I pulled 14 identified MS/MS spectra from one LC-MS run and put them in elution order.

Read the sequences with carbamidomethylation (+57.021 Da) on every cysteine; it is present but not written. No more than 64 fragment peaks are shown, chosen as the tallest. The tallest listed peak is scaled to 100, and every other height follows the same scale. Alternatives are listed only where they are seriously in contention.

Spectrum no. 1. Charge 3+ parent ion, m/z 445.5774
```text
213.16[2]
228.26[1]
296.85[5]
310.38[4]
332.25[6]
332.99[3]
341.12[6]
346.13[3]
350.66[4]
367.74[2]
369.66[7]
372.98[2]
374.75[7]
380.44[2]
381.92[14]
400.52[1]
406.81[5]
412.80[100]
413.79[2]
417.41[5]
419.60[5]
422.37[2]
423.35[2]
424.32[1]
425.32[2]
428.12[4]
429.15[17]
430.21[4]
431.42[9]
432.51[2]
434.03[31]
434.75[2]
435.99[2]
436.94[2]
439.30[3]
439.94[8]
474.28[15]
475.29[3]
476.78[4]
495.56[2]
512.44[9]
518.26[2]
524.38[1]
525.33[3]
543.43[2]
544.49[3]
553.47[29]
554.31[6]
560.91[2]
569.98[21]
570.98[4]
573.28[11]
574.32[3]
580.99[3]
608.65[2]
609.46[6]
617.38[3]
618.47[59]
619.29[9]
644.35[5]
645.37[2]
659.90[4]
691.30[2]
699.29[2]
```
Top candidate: VPDKGGHAVGLER [high, 99%]
Annotated peaks: 474.28 is y4; 573.28 is y5; 644.35 is y6; 512.44 is y10(2+); 569.98 is y11(2+); 618.47 is y12(2+); 412.80 is y12(3+); 346.13 is b7(2+); 381.92 is b8(2+); 431.42 is b9(2+); 475.29 is y4 13C; 574.32 is y5 13C; 645.37 is y6 13C

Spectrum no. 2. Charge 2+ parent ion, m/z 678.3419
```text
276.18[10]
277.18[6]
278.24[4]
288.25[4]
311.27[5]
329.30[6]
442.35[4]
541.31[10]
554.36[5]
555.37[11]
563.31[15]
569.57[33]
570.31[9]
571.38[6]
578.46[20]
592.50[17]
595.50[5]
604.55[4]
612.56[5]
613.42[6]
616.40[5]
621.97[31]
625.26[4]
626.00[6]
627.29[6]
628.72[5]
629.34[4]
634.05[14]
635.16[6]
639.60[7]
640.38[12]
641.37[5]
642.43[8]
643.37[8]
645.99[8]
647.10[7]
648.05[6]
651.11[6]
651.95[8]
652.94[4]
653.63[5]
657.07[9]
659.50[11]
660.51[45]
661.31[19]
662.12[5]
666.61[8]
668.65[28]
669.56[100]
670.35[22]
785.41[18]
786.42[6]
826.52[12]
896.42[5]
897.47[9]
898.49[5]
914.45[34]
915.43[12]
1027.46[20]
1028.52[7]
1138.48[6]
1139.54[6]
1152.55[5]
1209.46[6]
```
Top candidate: ISQIEDDTHVAK [high, 99%]
Annotated peaks: 555.37 is y5; 670.35 is y6; 785.41 is y7; 914.45 is y8; 1027.46 is y9; 578.46 is y10(2+); 621.97 is y11(2+); 329.30 is b3; 442.35 is b4; 571.38 is b5; 1209.46 is b11; 896.42 is y8-H2O; 897.47 is y8-NH3; 311.27 is b3-H2O; 554.36 is b5-NH3; 569.57 is y10-H2O(2+) or b10(2+); 669.56 is precursor-H2O(2+); 786.42 is y7 13C; 898.49 is y8-NH3 13C; 915.43 is y8 13C; 1028.52 is y9 13C

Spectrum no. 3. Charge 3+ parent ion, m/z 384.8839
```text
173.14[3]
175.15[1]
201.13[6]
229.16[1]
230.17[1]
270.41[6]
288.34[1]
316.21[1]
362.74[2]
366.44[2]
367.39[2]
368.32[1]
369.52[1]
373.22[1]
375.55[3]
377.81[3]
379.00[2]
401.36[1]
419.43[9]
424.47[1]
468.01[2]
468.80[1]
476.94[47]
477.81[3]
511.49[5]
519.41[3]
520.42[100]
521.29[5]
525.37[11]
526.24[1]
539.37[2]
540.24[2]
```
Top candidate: ISDLGLHELR [high, 99%]
Annotated peaks: 362.74 is y6(2+); 419.43 is y7(2+); 476.94 is y8(2+); 520.42 is y9(2+); 201.13 is b2; 173.14 is a2

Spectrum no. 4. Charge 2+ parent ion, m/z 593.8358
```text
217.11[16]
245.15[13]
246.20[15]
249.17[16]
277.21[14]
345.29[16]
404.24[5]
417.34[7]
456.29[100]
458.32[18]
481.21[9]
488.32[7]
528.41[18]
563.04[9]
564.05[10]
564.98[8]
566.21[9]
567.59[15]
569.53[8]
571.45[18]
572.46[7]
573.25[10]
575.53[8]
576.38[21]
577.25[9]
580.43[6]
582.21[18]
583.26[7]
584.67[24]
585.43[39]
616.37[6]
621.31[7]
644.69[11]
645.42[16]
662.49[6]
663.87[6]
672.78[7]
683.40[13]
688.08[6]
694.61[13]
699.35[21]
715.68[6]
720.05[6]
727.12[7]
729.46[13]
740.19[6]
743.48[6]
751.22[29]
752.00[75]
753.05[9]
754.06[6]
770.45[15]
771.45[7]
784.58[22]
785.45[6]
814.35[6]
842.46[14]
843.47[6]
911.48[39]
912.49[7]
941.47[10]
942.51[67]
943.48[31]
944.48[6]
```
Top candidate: MLGDAQILVAR [high, 99%]
Annotated peaks: 246.20 is y2; 345.29 is y3; 458.32 is y4; 571.45 is y5; 699.35 is y6; 770.45 is y7; 942.51 is y9; 528.41 is y10(2+); 245.15 is b2; 417.34 is b4; 488.32 is b5; 616.37 is b6; 729.46 is b7; 842.46 is b8; 941.47 is b9; 217.11 is a2; 572.46 is y5 13C; 771.45 is y7 13C; 843.47 is b8 13C; 943.48 is y9 13C

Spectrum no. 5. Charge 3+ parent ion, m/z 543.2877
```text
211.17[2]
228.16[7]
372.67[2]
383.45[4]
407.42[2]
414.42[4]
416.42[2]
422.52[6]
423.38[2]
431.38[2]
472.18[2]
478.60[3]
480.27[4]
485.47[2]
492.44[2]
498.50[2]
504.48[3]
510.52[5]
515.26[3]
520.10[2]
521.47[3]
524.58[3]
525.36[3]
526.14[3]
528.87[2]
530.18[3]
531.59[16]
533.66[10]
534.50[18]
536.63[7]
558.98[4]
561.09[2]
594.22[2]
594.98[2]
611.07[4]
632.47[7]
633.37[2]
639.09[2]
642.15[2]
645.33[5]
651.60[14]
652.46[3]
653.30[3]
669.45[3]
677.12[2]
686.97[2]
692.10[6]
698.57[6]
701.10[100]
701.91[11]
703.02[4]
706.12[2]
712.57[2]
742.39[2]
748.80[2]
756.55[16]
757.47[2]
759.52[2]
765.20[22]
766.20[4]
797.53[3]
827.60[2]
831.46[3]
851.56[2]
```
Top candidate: VQVNLDKWTAYYK [high, 99%]
Annotated peaks: 645.33 is y5; 831.46 is y6; 480.27 is y7(2+); 651.60 is y10(2+); 701.10 is y11(2+); 765.20 is y12(2+); 228.16 is b2; 669.45 is b6; 797.53 is b7; 533.66 is b9-H2O(2+)

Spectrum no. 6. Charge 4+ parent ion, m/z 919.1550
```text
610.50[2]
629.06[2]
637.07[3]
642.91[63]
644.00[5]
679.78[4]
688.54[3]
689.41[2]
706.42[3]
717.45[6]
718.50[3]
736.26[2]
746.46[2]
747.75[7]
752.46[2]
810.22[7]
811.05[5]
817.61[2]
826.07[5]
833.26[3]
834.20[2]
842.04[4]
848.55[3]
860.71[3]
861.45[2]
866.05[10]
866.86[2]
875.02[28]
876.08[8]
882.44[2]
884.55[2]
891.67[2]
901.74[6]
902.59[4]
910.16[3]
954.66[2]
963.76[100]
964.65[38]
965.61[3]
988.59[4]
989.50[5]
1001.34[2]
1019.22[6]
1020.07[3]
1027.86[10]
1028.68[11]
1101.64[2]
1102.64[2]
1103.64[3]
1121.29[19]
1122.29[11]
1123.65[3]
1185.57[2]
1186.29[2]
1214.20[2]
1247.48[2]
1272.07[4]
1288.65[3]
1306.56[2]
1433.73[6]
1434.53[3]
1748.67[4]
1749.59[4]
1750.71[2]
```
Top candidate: KPDDWDDEMDGEWEPPQIDNPEYKGEWKPK [fairly high, 90%]
Annotated peaks: 688.54 is y11(2+); 963.76 is y16(2+); 642.91 is y16(3+); 1027.86 is y17(2+); 1121.29 is y18(2+); 1214.20 is y20(2+); 1001.34 is b8; 1247.48 is b10; 717.45 is b12(2+); 1748.67 is b14; 875.02 is b14(2+); 866.05 is b14-H2O(2+); 1749.59 is b14 13C

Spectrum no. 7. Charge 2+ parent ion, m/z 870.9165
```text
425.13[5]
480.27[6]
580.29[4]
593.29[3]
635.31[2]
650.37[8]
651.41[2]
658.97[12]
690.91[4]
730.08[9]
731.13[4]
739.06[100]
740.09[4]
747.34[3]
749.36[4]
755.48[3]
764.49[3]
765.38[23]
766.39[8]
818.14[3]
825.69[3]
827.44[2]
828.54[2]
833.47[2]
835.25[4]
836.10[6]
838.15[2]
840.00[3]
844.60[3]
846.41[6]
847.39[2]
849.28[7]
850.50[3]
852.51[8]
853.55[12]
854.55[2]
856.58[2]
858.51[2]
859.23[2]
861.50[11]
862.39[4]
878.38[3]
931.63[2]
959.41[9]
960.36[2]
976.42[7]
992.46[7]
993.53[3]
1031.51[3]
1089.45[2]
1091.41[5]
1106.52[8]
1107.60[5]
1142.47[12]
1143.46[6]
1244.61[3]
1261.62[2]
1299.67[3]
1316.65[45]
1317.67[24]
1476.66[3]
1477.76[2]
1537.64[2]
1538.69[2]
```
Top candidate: TYCPLNNLDGLFEGK [high, 99%]
Annotated peaks: 480.27 is y4; 593.29 is y5; 650.37 is y6; 765.38 is y7; 878.38 is y8; 992.46 is y9; 1106.52 is y10; 1316.65 is y12; 658.97 is y12(2+); 1476.66 is y13; 739.06 is y13(2+); 425.13 is b3; 635.31 is b5; 749.36 is b6; 976.42 is b8; 1091.41 is b9; 1261.62 is b11; 1537.64 is b13; 747.34 is y7-H2O; 1089.45 is y10-NH3; 1299.67 is y12-NH3; 730.08 is y13-H2O(2+); 846.41 is b7-NH3; 959.41 is b8-NH3; 1244.61 is b11-NH3; 651.41 is y6 13C; 766.39 is y7 13C; 847.39 is b7-NH3 13C; 960.36 is b8-NH3 13C; 993.53 is y9 13C; 1107.60 is y10 13C; 1317.67 is y12 13C; 1477.76 is y13 13C; 1538.69 is b13 13C

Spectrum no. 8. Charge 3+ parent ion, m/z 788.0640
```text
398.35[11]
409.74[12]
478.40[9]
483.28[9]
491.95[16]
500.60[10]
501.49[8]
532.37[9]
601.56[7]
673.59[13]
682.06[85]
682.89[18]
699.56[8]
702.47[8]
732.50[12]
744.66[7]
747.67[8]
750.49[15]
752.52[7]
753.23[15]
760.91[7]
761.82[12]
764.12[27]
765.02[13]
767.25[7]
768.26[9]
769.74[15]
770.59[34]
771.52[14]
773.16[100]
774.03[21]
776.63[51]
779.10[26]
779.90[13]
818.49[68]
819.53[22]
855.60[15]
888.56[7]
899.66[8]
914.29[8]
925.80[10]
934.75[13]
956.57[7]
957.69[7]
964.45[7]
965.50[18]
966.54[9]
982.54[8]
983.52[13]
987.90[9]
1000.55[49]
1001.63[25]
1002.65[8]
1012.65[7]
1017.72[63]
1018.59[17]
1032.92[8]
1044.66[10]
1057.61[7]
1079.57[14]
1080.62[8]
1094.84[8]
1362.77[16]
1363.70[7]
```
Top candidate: QPIGVSGM(ox)ITPWNFPNAM(ox)ITR [fairly high, 90%]
Annotated peaks: 818.49 is y7; 409.74 is y7(2+); 965.50 is y8; 483.28 is y8(2+); 1079.57 is y9; 1362.77 is y11; 682.06 is y11(2+); 732.50 is y12(2+); 934.75 is y16(2+); 1012.65 is y18(2+); 899.66 is b9; 1000.55 is b10; 699.56 is b13(2+); 773.16 is b14(2+); 914.29 is b17(2+); 1094.84 is b20(2+); 478.40 is b5-NH3; 982.54 is b10-H2O; 491.95 is b10-H2O(2+); 764.12 is b14-H2O(2+); 819.53 is y7 13C; 966.54 is y8 13C; 1001.63 is b10 13C; 1080.62 is y9 13C; 1363.70 is y11 13C

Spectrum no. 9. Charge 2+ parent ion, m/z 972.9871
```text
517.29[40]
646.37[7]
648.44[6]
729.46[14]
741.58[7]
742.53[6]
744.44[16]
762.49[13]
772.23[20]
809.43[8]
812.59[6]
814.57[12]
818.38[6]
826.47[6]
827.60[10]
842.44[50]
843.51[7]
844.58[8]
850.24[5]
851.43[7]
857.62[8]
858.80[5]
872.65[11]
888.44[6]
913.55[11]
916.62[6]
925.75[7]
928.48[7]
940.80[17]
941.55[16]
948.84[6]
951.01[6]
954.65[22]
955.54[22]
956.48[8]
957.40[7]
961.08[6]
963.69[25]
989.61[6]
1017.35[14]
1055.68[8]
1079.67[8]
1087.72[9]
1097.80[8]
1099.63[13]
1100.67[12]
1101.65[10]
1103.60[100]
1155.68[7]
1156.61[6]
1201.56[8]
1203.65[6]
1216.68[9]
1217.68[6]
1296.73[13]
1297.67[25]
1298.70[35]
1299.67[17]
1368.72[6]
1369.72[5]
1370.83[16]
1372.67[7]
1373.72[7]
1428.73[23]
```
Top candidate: (ac)-ATVM(ox)NPGIPYVGGIPGGMR [fairly high, 90%]
Annotated peaks: 517.29 is y5; 744.44 is y8; 1103.60 is y11; 1216.68 is y12; 1370.83 is y14; 916.62 is y18(2+); 729.46 is b7; 842.44 is b8; 1201.56 is b11; 1428.73 is b14; 826.47 is y9-NH3; 989.61 is y10-NH3; 1297.67 is b13-H2O; 1298.70 is b13-NH3; 1217.68 is y12 13C; 1299.67 is b13-NH3 13C

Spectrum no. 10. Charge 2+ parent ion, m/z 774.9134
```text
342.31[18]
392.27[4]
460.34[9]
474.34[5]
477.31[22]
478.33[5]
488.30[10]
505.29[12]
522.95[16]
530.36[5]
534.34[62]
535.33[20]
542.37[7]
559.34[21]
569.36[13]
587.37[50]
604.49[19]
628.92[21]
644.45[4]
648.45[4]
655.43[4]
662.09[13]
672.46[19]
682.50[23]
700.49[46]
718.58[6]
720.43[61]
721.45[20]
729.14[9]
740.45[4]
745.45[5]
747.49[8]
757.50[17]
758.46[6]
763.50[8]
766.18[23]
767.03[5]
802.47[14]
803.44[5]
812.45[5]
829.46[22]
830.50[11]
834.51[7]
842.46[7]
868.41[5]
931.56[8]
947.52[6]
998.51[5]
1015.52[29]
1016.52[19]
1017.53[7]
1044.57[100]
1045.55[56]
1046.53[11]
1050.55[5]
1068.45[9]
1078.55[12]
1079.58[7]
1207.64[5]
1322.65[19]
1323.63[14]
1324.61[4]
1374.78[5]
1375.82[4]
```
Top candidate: ILDYPNIWPYVR [high, 99%]
Annotated peaks: 534.34 is y4; 720.43 is y5; 947.52 is y7; 474.34 is y7(2+); 1044.57 is y8; 522.95 is y8(2+); 1207.64 is y9; 604.49 is y9(2+); 1322.65 is y10; 662.09 is y10(2+); 718.58 is y11(2+); 342.31 is b3; 505.29 is b4; 829.46 is b7; 1015.52 is b8; 1374.78 is b11; 488.30 is b4-NH3; 812.45 is b7-NH3; 998.51 is b8-NH3; 477.31 is a4; 766.18 is precursor-H2O(2+); 535.33 is y4 13C; 721.45 is y5 13C; 830.50 is b7 13C; 1016.52 is b8 13C; 1045.55 is y8 13C; 1323.63 is y10 13C; 1375.82 is b11 13C

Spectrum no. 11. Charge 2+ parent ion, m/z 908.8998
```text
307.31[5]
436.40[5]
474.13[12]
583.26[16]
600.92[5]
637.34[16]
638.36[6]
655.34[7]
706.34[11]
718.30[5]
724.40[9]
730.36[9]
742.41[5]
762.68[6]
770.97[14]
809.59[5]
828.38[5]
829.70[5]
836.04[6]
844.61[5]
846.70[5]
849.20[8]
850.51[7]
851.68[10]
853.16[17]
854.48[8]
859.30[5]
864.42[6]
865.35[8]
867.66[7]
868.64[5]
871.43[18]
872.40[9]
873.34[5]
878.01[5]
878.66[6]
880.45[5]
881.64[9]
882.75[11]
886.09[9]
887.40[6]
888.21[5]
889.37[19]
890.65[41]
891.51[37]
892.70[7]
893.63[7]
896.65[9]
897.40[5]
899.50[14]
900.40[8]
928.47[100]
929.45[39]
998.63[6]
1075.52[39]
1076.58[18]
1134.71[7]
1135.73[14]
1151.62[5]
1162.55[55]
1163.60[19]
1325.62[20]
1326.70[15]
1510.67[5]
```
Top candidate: EFSQYSFPTFFECK [high, 99%]
Annotated peaks: 307.31 is y2; 583.26 is y4; 730.36 is y5; 928.47 is y7; 1075.52 is y8; 1162.55 is y9; 1325.62 is y10; 770.97 is y12(2+); 844.61 is y13(2+); 655.34 is b5; 742.41 is b6; 889.37 is b7; 1510.67 is b12; 718.30 is y11-H2O(2+); 474.13 is b4-H2O; 637.34 is b5-H2O; 724.40 is b6-H2O; 871.43 is b7-H2O; 929.45 is y7 13C; 1076.58 is y8 13C; 1163.60 is y9 13C; 1326.70 is y10 13C

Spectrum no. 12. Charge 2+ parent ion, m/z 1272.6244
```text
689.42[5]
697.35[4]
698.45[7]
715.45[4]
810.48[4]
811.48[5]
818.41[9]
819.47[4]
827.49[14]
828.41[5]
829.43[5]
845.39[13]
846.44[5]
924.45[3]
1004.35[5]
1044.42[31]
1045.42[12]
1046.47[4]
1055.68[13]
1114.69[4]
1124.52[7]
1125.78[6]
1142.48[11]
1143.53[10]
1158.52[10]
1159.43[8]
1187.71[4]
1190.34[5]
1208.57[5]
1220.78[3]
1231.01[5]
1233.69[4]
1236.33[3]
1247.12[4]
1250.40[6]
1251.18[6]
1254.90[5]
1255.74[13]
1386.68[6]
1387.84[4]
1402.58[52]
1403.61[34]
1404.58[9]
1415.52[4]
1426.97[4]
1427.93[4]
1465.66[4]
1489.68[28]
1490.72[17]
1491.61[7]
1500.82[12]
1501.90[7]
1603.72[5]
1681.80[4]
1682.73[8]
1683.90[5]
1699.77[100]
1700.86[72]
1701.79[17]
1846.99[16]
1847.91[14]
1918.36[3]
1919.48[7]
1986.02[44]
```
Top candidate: GLSLQQAFPLSPFNPEESGANANR [fairly high, 90%]
Annotated peaks: 689.42 is y7; 818.41 is y8; 1044.42 is y10; 1158.52 is y11; 1402.58 is y13; 1489.68 is y14; 1699.77 is y16; 1846.99 is y17; 1187.71 is y22(2+); 698.45 is b7; 845.39 is b8; 1055.68 is b10; 1142.48 is b11; 1386.68 is b13; 1500.82 is b14; 1681.80 is y16-H2O; 1682.73 is y16-NH3; 827.49 is b8-H2O; 924.45 is b9-H2O; 1124.52 is b11-H2O; 1125.78 is b11-NH3; 1114.69 is a11; 819.47 is y8 13C; 846.44 is b8 13C; 1045.42 is y10 13C; 1159.43 is y11 13C; 1387.84 is b13 13C; 1403.61 is y13 13C; 1490.72 is y14 13C; 1501.90 is b14 13C; 1683.90 is y16-NH3 13C; 1700.86 is y16 13C; 1847.91 is y17 13C

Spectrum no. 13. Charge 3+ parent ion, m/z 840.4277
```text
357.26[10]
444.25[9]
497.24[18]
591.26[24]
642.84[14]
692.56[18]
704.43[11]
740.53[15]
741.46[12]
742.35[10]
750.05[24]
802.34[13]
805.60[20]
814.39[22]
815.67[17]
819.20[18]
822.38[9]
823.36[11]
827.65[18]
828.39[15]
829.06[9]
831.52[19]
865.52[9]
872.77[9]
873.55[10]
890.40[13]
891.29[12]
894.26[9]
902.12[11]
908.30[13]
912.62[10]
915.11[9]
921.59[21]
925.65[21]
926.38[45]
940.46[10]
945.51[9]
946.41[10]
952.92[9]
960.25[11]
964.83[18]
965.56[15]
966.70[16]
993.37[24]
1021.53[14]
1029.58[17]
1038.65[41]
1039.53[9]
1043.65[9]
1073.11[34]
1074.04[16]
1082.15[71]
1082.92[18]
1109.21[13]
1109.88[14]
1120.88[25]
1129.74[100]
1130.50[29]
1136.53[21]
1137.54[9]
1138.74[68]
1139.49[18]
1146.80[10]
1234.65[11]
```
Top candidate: KGSLNLEGLQEDVDMDALFSIPK [high, 99%]
Annotated peaks: 357.26 is y3; 444.25 is y4; 591.26 is y5; 704.43 is y6; 890.40 is y8; 1021.53 is y9; 1136.53 is y10; 740.53 is y13(2+); 912.62 is b9; 642.84 is b12(2+); 692.56 is b13(2+); 750.05 is b14(2+); 815.67 is b15(2+); 1038.65 is b19(2+); 1082.15 is b20(2+); 1138.74 is b21(2+); 1073.11 is b20-H2O(2+); 1129.74 is b21-H2O(2+); 1137.54 is y10 13C

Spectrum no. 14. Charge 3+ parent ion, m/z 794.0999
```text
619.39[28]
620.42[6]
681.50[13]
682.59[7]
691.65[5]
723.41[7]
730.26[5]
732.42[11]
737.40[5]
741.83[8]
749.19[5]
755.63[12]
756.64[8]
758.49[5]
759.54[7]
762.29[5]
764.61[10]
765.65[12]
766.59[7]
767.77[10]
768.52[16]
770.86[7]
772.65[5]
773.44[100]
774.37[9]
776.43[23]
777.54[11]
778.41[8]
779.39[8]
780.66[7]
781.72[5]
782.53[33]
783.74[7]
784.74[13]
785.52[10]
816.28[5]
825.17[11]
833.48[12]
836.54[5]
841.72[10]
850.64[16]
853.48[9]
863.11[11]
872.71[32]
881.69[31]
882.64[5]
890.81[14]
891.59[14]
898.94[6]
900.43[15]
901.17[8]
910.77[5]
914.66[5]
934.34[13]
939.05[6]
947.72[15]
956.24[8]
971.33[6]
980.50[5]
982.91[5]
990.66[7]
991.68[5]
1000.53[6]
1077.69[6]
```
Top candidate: GVLQALVTAFGTGSSSATLPVTFR [fairly high, 90%]
Annotated peaks: 619.39 is y5; 732.42 is y6; 833.48 is y7; 764.61 is y15(2+); 850.64 is y17(2+); 681.50 is b7; 782.53 is b8; 853.48 is b9; 1000.53 is b10; 825.17 is b18(2+); 881.69 is b19(2+); 836.54 is b9-NH3; 872.71 is b19-H2O(2+); 620.42 is y5 13C; 682.59 is b7 13C

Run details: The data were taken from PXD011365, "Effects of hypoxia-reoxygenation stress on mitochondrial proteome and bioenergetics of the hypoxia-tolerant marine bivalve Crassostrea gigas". Sample source (organism): Magallana gigas. Recorded for this sample: material: gill mitochondria; extract: phosphoprotein-enriched mitochondrial proteins. Cleavage enzyme: trypsin. Dissociation method: CID. Fragment tolerance: 0.5 m/z.